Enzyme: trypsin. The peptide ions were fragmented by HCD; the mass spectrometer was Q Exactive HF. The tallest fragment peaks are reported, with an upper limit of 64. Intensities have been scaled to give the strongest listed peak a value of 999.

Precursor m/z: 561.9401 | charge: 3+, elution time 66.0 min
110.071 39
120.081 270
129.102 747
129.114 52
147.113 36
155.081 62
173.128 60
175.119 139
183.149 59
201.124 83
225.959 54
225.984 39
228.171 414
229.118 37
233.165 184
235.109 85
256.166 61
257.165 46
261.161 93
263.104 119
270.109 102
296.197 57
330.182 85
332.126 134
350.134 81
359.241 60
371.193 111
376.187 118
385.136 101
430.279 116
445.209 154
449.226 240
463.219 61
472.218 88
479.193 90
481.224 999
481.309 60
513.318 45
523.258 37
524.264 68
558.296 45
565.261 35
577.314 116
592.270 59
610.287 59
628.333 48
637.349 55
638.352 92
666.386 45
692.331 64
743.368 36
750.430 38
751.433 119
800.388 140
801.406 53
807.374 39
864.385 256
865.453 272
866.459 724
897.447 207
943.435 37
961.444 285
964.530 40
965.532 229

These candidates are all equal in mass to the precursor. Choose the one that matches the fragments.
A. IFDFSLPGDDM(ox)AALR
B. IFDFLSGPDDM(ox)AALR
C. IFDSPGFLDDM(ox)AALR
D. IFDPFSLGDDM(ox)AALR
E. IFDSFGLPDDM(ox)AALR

A, peptide IFDFSLPGDDM(ox)AALR. The number of matched b and y ions is 13 for A, 11 for B, 9 for C, 9 for D and 10 for E.

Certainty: 99%
Peak labels: {"120.081": "imm. F", "129.114": "imm. R", "175.119": "y1", "233.165": "a2", "256.166": "internal-AAL", "261.161": "b2", "270.109": "internal-PGD", "332.126": "internal-DFS-H2O", "350.134": "internal-DFS", "359.241": "y3", "376.187": "b3", "385.136": "internal-PGDD", "430.279": "y4", "449.226": "y9-CH4SO 2+", "463.219": "internal-DFSL", "472.218": "y9-H2O 2+", "481.224": "y9 2+", "513.318": "y5-CH4SO", "523.258": "b4", "577.314": "y5", "592.270": "b5-H2O", "610.287": "b5", "692.331": "y6", "743.368": "y7-CH4SO", "800.388": "y8-CH4SO", "807.374": "y7", "864.385": "y8", "897.447": "y9-CH4SO", "943.435": "y9-H2O", "961.444": "y9"}